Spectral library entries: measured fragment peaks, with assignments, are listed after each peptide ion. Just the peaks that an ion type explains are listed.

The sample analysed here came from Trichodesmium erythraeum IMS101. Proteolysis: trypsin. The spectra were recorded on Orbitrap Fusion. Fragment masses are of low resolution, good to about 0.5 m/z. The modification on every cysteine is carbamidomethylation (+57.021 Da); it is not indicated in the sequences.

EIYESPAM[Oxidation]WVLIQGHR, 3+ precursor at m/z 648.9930
136.05 84 imm(Y)
159.05 51 imm(W)
175.04 21 y1+
215.11 54 a2+
225.13 12 b2-H2O+
242.97 16 b2+
369.14 13 y3+
388.06 16 b3-H2O+
497.20 39 y4+
514.12 13 y13+++
535.08 26 b4+
610.34 40 y5+
611.28 13 y5+ 13C
662.83 11 y11++
706.32 14 y6-NH3+ or y12++
723.36 100 y6+
724.37 53 y6+ 13C
822.36 51 y7+
823.36 34 y7+ 13C
1008.47 42 y8+
Match confidence: very strong

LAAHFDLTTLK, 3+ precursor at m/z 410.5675
147.02 100 y1+
157.10 36 a2+
181.04 23 y3++
185.07 25 b2+
242.10 26 y2-H2O+
260.10 52 y2+
288.11 58 y5++
361.15 41 y3+
462.23 17 y4+
487.68 27 y8++
542.17 52 b10++
575.24 29 y5+
655.22 57 b6+
656.25 26 b6+ 13C
690.29 30 y6+
837.41 50 y7+
Match confidence: very strong